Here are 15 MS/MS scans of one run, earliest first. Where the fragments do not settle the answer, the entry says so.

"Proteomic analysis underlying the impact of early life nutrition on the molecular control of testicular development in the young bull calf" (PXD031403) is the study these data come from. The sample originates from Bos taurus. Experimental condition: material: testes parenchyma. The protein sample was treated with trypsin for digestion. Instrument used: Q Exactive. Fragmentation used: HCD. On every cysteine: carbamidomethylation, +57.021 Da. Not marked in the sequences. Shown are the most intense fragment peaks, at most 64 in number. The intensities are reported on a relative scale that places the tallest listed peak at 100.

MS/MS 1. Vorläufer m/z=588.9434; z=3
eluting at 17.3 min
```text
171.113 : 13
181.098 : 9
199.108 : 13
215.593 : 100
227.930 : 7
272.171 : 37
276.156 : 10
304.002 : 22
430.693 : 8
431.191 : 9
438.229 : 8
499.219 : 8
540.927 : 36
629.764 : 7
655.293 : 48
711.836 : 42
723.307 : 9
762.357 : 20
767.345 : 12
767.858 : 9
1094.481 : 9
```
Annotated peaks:
* 276.156 = y(2)
* 430.693 = y(8)++
* 431.191 = y(8)++ isotope
* 438.229 = b(5)-H2O
* 499.219 = y(9)++
* 540.927 = y(16)+++
* 655.293 = y(13)++
* 711.836 = y(14)++
* 723.307 = y(7)
* 762.357 = y(15)++
* 1094.481 = y(10)
Top hit: GSPTLGASPHHSSSGEEK
Reliability: 0.90
Formula: C72H113N23O29
Explained intensity: 48%
Backbone bonds with an ion: 9 of 17
Organism: Bos taurus

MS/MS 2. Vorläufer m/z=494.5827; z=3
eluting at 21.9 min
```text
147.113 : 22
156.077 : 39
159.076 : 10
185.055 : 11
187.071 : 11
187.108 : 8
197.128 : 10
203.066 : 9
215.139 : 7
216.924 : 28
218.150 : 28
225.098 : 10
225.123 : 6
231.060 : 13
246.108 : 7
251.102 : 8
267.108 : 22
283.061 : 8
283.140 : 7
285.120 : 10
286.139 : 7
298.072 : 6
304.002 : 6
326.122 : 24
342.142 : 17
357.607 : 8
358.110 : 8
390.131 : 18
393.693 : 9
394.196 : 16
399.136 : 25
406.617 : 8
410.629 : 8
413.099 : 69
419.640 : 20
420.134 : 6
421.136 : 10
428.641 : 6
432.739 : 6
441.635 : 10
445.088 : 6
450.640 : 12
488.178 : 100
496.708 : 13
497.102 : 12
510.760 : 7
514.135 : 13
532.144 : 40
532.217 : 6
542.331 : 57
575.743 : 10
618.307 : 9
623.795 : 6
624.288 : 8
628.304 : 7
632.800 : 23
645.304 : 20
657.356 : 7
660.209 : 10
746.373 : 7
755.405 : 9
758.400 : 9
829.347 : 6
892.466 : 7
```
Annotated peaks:
* 147.113 = y(1)
* 215.139 = a(2)
* 218.150 = y(2)
* 225.123 = b(2)-H2O
* 510.760 = b(8)++
* 623.795 = b(10)-H2O++
* 624.288 = b(10)-NH3++
* 632.800 = b(10)++
* 755.405 = b(6)
* 892.466 = b(7)
Top hit: ELRLENHQEDAK
Reliability: 0.90
Formula: C61H100N20O23
Explained intensity: 13%
Backbone bonds with an ion: 5 of 11
Organism: Bos taurus

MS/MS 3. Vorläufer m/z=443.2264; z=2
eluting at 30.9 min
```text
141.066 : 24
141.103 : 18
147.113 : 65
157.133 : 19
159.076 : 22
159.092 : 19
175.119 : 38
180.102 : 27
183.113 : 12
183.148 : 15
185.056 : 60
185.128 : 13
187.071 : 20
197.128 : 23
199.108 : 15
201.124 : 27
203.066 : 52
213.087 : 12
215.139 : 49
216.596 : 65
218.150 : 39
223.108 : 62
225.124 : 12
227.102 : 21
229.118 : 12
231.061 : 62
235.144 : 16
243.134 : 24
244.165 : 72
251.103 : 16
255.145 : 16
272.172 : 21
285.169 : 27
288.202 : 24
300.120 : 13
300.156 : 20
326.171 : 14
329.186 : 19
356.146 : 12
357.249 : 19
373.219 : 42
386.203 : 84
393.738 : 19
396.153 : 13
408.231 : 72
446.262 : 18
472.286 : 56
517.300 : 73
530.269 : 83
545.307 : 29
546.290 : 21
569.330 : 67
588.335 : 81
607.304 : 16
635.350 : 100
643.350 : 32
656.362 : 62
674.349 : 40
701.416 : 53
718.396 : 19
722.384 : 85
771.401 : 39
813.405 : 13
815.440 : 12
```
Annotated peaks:
* 175.119 = y(1)
* 223.108 = a(2)
* 251.103 = b(2)
* 255.145 = y(2)-NH3
* 272.172 = y(2)
* 373.219 = y(3)
* 396.153 = b(3)-H2O
* 472.286 = y(4)
* 635.350 = y(5)
* 722.384 = y(6)
Top hit: YSYVTPR
Reliability: 0.99
Formula: C41H60N10O12
Explained intensity: 20%
Backbone bonds with an ion: 6 of 6
Organism: Bos taurus

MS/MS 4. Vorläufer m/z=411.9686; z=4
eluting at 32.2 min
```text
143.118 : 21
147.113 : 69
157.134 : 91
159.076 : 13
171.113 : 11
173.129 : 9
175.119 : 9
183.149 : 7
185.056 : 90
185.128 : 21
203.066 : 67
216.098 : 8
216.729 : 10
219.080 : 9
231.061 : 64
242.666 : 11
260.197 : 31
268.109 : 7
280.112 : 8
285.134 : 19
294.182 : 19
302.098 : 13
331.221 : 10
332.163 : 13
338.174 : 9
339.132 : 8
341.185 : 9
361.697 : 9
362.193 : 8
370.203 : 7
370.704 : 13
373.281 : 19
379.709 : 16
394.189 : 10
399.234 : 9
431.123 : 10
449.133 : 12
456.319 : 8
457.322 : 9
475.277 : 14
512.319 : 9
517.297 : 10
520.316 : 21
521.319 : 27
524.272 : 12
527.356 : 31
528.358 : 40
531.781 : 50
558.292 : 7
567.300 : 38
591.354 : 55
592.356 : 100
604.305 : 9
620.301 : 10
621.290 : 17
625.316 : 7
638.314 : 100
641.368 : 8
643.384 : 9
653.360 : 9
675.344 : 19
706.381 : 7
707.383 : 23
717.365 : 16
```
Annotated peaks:
* 147.113 = y(1)
* 338.174 = y(6)++
* 399.234 = b(3)
* 512.319 = b(4)
* 604.305 = y(5)
* 641.368 = b(5)
* 675.344 = y(6)
Top hit: IRELEETVAGERDK
Reliability: 0.90
Formula: C68H117N21O26
Explained intensity: 9%
Backbone bonds with an ion: 6 of 13
Organism: Bos taurus
Probable second peptide in the scan: DDAM[Oxidation]LLK (2+, m/z 411.21): b(2) 231.061, y(2) 260.197, b(3) 302.098, y(3) 373.281, b(4) 449.133, y(4) 520.316, y(5) 591.354, y(6) 706.381

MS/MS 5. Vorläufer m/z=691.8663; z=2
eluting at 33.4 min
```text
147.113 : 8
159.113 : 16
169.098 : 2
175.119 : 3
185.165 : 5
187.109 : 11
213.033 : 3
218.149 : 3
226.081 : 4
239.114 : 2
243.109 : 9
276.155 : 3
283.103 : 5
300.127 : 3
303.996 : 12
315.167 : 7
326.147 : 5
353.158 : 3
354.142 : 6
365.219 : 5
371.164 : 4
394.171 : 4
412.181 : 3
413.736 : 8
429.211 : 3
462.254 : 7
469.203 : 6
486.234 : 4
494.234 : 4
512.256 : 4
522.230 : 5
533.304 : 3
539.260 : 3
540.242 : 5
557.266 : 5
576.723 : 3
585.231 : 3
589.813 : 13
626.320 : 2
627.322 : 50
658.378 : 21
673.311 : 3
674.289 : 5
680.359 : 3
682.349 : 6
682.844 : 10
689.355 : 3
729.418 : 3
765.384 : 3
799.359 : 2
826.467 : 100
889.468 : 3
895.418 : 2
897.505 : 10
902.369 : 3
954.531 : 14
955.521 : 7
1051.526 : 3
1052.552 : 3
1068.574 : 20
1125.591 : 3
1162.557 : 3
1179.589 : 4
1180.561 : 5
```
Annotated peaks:
* 147.113 = y(1)
* 159.113 = a(2)
* 169.098 = b(2)-H2O
* 187.109 = b(2)
* 243.109 = internal-QN
* 276.155 = y(2)
* 315.167 = b(3)
* 365.219 = internal-PAPV
* 412.181 = b(4)-NH3
* 413.736 = y(8)++
* 429.211 = b(4)
* 462.254 = y(4)
* 469.203 = b(5)-NH3
* 486.234 = b(5)
* 539.260 = b(6)-H2O
* 540.242 = b(6)-NH3
* 557.266 = b(6)
* 589.813 = y(12)-H2O++
* 658.378 = y(6)
* 729.418 = y(7)
* 826.467 = y(8)
* 897.505 = y(9)
* 954.531 = y(10)
* 1051.526 = y(11)-NH3
* 1068.574 = y(11)
* 1179.589 = y(12)-NH3
Top hit: SVQNGAPAPVSVEK
Reliability: 0.99
Formula: C59H99N17O21
Explained intensity: 60%
Backbone bonds with an ion: 10 of 13
Organism: Bos taurus

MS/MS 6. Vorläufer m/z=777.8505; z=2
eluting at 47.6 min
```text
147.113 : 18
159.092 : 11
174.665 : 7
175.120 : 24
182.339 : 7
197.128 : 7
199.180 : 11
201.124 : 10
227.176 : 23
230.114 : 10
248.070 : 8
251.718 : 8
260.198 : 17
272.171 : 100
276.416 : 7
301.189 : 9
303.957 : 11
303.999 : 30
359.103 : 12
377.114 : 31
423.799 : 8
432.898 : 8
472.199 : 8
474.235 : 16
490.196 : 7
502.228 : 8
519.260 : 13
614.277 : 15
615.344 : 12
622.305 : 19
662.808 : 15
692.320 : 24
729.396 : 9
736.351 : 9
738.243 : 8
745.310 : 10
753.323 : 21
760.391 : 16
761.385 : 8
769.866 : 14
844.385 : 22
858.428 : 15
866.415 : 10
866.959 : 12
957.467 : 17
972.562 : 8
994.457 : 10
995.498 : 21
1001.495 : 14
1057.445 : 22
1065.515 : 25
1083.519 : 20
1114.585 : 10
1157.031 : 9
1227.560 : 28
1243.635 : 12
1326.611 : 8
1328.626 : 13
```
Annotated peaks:
* 175.120 = y(1)
* 248.070 = b(2)
* 359.103 = b(3)-H2O
* 377.114 = b(3)
* 490.196 = b(4)
* 753.323 = y(7)
* 866.415 = y(8)
* 994.457 = y(9)
* 1065.515 = y(10)
* 1114.585 = y(11)-CH4SO
* 1243.635 = y(12)-CH4SO
Top hit: CSEIAQLTEGM[Oxidation]SGR
Reliability: 0.99
Formula: C60H103N19O25S2
Explained intensity: 19%
Backbone bonds with an ion: 7 of 13

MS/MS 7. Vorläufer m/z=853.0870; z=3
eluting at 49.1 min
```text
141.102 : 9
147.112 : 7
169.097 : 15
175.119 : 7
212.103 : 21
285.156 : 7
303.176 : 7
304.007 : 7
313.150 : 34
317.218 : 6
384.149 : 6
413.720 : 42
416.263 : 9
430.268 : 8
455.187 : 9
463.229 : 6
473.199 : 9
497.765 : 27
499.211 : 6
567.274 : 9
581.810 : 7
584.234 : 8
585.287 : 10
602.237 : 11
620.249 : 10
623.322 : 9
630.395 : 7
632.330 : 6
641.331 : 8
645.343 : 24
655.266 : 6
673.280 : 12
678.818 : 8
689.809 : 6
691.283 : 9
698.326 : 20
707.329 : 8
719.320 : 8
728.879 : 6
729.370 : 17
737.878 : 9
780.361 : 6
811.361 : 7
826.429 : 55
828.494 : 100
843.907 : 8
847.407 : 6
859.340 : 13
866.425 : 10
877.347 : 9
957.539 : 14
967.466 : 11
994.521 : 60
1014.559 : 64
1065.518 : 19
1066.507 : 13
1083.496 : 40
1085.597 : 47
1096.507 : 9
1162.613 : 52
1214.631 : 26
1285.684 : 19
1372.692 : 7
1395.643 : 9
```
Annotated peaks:
* 147.112 = y(1)
* 313.150 = internal-PNT
* 317.218 = y(3)
* 413.720 = y(8)++
* 497.765 = y(10)++
* 499.211 = internal-PGDTQ
* 567.274 = b(6)-H2O
* 581.810 = y(12)++
* 585.287 = b(6)
* 623.322 = y(13)-H2O++
* 632.330 = y(6)
* 728.879 = y(15)-H2O++
* 729.370 = y(7)
* 737.878 = y(15)++
* 826.429 = y(8)
* 847.407 = parent-NH3+++
* 994.521 = y(10)
* 1083.496 = b(11)
* 1162.613 = y(12)
* 1395.643 = b(14)
Top hit: TPTPSTPGDTQPNTPAPAPPAEDGIK
Reliability: 0.90
Formula: C110H173N29O41
Explained intensity: 39%
Backbone bonds with an ion: 9 of 25
Organism: Bos taurus

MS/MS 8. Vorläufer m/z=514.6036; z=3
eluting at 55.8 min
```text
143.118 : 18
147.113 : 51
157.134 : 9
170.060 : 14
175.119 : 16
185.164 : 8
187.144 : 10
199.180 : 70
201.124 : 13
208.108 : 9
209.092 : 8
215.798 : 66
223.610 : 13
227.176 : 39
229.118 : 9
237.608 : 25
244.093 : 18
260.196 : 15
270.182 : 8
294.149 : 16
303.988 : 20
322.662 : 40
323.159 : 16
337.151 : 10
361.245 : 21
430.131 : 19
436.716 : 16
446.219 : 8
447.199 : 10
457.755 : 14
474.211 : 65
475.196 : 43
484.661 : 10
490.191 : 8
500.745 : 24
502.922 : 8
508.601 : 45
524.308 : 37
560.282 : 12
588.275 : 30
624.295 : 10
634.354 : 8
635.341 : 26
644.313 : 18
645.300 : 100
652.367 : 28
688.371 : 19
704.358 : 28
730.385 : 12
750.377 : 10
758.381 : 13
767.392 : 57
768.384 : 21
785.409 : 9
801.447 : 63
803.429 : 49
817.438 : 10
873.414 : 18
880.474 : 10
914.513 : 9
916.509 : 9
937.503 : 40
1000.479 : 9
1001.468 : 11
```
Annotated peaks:
* 147.113 = y(1)
* 201.124 = internal-LD-CO
* 208.108 = b(2)-H2O
* 209.092 = b(2)-NH3
* 229.118 = internal-LD
* 237.608 = b(4)-H2O++
* 244.093 = internal-DQ
* 260.196 = y(2)
* 294.149 = b(5)-H2O++
* 322.662 = b(6)-H2O++
* 337.151 = b(3)-H2O
* 361.245 = y(3)
* 436.716 = b(8)-H2O++
* 474.211 = b(4)-H2O
* 475.196 = b(4)-NH3
* 500.745 = b(9)-H2O++
* 508.601 = parent-H2O+++
* 524.308 = y(4)
* 588.275 = b(5)-NH3
* 634.354 = y(5)-H2O
* 635.341 = y(5)-NH3
* 644.313 = b(6)-H2O
* 645.300 = b(6)-NH3
* 652.367 = y(5)
* 758.381 = b(7)-NH3
* 767.392 = y(6)
* 873.414 = b(8)-NH3
* 880.474 = y(7)
* 937.503 = y(8)
* 1000.479 = b(9)-H2O
* 1001.468 = b(9)-NH3
Top hit: QPEHLGLDQYTIK
Reliability: 0.99
Formula: C69H108N18O22
Explained intensity: 56%
Backbone bonds with an ion: 8 of 12
Organism: Bos taurus

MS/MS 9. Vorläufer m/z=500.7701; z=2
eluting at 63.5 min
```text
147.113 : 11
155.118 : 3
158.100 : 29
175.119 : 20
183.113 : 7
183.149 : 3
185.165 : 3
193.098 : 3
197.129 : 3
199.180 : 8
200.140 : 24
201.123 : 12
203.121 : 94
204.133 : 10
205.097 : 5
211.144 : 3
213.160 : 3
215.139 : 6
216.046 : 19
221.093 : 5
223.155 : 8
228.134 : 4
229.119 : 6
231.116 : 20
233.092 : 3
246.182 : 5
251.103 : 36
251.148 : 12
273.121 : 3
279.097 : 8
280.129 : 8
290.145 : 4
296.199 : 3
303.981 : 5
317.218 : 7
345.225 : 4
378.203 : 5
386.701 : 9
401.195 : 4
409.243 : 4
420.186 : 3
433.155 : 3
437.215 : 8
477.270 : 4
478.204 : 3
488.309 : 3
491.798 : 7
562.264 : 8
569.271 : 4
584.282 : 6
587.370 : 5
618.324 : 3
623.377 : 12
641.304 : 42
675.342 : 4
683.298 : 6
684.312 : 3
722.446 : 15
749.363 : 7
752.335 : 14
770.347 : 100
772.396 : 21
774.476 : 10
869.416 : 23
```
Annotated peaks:
* 147.113 = y(1)
* 246.182 = y(2)
* 251.103 = a(2)
* 279.097 = b(2)
* 409.243 = y(3)
* 623.377 = y(5)
* 722.446 = y(6)
Top hit: DYVTLYVK
Reliability: 0.90
Formula: C48H73N9O14
Explained intensity: 12%
Backbone bonds with an ion: 5 of 7
Probable second peptide in the scan: MVEGFFDR (2+, m/z 500.73): y(1) 175.119, b(2) 231.116, y(2) 290.145, y(3) 437.215, y(4) 584.282, y(5) 641.304, y(6) 770.347, y(7) 869.416

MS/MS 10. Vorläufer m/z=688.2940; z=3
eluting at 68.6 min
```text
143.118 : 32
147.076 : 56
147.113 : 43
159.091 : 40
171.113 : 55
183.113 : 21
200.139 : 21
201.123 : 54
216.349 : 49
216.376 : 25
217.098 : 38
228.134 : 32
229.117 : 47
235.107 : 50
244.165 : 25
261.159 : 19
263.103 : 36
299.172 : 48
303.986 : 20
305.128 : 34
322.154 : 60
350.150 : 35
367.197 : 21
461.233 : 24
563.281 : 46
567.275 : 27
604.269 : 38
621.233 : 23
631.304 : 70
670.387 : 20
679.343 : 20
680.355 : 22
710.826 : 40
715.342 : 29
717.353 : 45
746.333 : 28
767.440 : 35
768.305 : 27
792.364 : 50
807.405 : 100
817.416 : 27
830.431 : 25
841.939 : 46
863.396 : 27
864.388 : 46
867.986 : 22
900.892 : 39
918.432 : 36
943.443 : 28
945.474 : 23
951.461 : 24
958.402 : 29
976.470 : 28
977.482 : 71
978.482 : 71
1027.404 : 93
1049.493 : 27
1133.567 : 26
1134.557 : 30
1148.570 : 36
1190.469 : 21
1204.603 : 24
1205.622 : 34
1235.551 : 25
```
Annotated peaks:
* 147.076 = y(2)-NH3++
* 147.113 = y(1)
* 235.107 = a(2)
* 263.103 = b(2)
* 367.197 = y(3)
* 567.275 = y(5)
* 680.355 = y(6)
* 710.826 = y(12)++
* 792.364 = y(13)++
* 817.416 = y(7)
* 900.892 = y(15)++
* 945.474 = y(8)
* 958.402 = y(16)++
Top hit: FDGCYCDSIQHLAEGYK
Reliability: 0.99
Formula: C89H127N23O30S2
Explained intensity: 20%
Backbone bonds with an ion: 10 of 16
Organism: Bos taurus
Probable second peptide in the scan: VAAGVLCELAQDK (2+, m/z 687.36): b(2) 171.113, b(4) 299.172, y(4) 461.233, y(7) 863.396, y(8) 976.470

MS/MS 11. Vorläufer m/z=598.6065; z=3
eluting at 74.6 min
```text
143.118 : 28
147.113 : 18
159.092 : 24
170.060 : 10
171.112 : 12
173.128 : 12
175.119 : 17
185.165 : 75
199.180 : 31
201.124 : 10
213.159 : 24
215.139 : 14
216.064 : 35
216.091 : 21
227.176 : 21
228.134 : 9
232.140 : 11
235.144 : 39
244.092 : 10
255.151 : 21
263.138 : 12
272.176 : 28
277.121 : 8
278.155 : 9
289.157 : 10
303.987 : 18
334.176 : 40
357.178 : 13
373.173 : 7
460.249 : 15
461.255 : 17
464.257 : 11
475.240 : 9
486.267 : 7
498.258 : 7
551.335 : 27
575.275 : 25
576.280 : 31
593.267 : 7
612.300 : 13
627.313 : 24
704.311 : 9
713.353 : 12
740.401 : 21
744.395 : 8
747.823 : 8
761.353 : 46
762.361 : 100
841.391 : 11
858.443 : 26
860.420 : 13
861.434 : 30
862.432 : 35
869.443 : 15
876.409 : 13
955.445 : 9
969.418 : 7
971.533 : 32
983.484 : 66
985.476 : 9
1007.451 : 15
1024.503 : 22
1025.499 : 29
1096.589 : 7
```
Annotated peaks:
* 159.092 = W immonium
* 175.119 = y(1)
* 272.176 = a(2)
* 357.178 = y(5)++
* 475.240 = y(3)
* 612.300 = y(4)
* 704.311 = y(11)++
* 713.353 = y(5)
* 747.823 = y(12)++
* 876.409 = y(6)
* 1007.451 = y(7)
Top hit: WLSGDEVMYTHWNR
Reliability: 0.90
Formula: C81H112N22O23S
Explained intensity: 12%
Backbone bonds with an ion: 8 of 13
Organism: Bos taurus
Probable second peptide in the scan: VLNELYSVMK (2+, m/z 598.32): y(1) 147.113, b(2) 213.159, y(2) 278.155, y(4) 464.257, y(5) 627.313, y(6) 740.401, y(7) 869.443, y(8) 983.484

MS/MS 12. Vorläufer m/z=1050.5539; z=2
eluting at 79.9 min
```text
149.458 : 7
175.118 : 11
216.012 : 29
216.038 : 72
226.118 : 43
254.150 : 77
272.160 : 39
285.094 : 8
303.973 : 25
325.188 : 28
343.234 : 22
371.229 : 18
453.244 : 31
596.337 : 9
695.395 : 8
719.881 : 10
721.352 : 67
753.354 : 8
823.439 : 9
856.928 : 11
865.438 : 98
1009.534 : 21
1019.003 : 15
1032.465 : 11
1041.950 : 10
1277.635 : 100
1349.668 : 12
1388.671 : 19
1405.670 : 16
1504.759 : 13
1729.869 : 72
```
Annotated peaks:
* 226.118 = internal-PQ
* 254.150 = b(3)-H2O
* 272.160 = b(3)
* 325.188 = internal-VPQ
* 343.234 = a(4)
* 371.229 = b(4)
* 453.244 = internal-PQVQ
* 596.337 = b(6)
* 695.395 = b(7)
* 721.352 = y(6)
* 856.928 = y(16)-NH3++
* 865.438 = y(16)++
* 1277.635 = y(12)
* 1388.671 = y(13)-NH3
* 1405.670 = y(13)
* 1504.759 = y(14)
* 1729.869 = y(16)
Top hit: ASLVPQVQPSTSALPTNFDK
Reliability: 0.90
Formula: C93H150N24O31
Explained intensity: 73%
Backbone bonds with an ion: 6 of 19
Organism: Bos taurus

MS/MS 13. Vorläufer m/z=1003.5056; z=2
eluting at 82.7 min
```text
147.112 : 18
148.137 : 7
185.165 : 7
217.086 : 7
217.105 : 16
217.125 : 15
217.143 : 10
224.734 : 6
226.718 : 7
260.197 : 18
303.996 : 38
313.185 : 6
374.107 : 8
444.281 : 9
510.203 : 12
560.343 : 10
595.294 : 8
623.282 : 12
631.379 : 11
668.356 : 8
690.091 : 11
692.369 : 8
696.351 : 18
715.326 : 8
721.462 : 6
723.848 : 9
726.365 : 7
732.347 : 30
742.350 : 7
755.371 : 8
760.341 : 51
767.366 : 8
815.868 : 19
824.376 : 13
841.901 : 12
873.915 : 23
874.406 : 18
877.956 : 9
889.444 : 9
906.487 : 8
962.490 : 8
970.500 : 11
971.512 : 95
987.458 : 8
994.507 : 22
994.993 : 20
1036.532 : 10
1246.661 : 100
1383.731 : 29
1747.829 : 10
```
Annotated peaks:
* 147.112 = y(1)
* 260.197 = y(2)
* 510.203 = b(4)
* 560.343 = y(5)
* 595.294 = a(5)
* 623.282 = b(5)
* 631.379 = y(6)
* 692.369 = y(12)++
* 696.351 = b(6)-CH4SO
* 715.326 = b(12)-NH3++
* 723.848 = b(12)++
* 732.347 = a(6)
* 760.341 = b(6)
* 767.366 = b(13)++
* 815.868 = b(14)-NH3++
* 824.376 = b(14)++
* 873.915 = b(15)++
* 877.956 = y(15)-NH3++
* 906.487 = b(8)-CH4SO
* 970.500 = b(8)
* 971.512 = parent-CH4SO++
* 994.507 = parent-H2O++
* 994.993 = parent-NH3++
* 1036.532 = y(9)
* 1246.661 = y(11)
* 1383.731 = y(12)
Top hit: FSQM[Oxidation]LHPIFEEASNVIK
Reliability: 0.99
Formula: C91H140N22O27S
Explained intensity: 70%
Backbone bonds with an ion: 10 of 16
Organism: Bos taurus

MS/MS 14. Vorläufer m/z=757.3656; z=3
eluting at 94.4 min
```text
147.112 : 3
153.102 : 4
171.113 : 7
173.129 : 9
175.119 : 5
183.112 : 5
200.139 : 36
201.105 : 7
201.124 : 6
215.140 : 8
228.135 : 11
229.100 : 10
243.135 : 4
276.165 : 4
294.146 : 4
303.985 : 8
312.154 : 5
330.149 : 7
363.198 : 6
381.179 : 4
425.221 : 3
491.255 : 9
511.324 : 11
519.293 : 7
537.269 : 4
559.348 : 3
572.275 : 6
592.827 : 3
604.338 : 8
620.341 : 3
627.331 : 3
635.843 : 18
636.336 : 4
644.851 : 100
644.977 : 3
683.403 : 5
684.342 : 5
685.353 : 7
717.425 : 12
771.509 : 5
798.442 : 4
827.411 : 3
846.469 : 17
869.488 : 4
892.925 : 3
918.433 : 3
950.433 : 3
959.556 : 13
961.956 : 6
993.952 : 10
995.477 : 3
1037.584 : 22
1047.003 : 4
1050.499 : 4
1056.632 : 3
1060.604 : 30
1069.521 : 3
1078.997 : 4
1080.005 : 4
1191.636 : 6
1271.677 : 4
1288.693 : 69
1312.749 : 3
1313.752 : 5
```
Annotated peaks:
* 147.112 = y(1)
* 153.102 = b(2)-H2O
* 171.113 = b(2)
* 294.146 = y(2)
* 381.179 = y(3)
* 537.269 = y(5)
* 620.341 = y(6)-CH4SO
* 684.342 = y(6)
* 827.411 = y(14)++
* 892.925 = y(15)++
* 918.433 = y(16)-CH4SO++
* 950.433 = y(16)++
* 961.956 = y(17)-CH4SO++
* 993.952 = y(17)++
* 1047.003 = y(19)-CH4SO++
* 1050.499 = y(18)++
* 1078.997 = y(19)++
Top hit: LGLSDMNVYDHELVFGVSM[Oxidation]K
Reliability: 0.90
Formula: C100H156N24O32S2
Explained intensity: 12%
Backbone bonds with an ion: 11 of 19
Organism: Bos taurus

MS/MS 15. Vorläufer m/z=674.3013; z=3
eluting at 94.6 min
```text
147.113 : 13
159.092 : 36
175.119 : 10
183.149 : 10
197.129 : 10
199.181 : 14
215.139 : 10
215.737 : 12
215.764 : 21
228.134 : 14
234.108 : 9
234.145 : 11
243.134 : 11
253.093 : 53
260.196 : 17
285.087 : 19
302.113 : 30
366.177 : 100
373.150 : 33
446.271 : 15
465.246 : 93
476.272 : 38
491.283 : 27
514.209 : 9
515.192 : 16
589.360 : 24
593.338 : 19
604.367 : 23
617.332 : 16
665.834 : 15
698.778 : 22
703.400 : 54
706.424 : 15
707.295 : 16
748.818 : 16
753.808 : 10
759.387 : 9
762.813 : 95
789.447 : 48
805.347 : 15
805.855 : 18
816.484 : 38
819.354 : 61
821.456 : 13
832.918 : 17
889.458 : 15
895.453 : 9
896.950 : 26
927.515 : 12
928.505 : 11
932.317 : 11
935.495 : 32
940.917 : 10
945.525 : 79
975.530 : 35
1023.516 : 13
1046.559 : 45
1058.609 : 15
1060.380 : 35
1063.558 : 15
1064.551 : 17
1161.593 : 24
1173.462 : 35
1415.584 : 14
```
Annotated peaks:
* 234.108 = y(2)
* 515.192 = b(5)
Top hit: DPACAPDLPAFSHGGFFTN
Reliability: 0.60
Close rivals: something unlisted, 0.40
Probable second peptide in the scan: WDAWNALGSLSK (2+, m/z 674.34): y(1) 147.113, y(2) 234.145, b(2) 302.113, b(3) 373.150, y(5) 491.283, y(6) 604.367, y(8) 789.447, y(9) 975.530, y(10) 1046.559, y(11) 1161.593